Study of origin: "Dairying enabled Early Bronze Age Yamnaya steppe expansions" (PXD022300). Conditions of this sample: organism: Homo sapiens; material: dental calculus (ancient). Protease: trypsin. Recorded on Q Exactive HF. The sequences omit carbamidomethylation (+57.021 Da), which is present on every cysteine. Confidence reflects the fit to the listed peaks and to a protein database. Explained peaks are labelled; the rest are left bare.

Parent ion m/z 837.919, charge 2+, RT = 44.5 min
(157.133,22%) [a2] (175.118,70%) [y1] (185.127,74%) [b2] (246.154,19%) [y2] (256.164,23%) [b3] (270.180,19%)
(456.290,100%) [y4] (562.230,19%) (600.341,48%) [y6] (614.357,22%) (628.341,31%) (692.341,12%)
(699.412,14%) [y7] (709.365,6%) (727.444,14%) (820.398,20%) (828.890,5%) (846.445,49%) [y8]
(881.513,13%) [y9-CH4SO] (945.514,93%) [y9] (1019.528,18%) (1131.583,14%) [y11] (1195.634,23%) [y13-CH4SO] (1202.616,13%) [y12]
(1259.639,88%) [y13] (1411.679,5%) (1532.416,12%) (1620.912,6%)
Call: AIACGADAVM(ox)VGSPLAR - 99%
Modifications: oxidation on M10
Molecular formula: C69H119N21O23S2
Precursor neutral mass: 1673.823 Da
Stretches of unproven order: A1-I2, D7-A8, G12-S13, P14-L15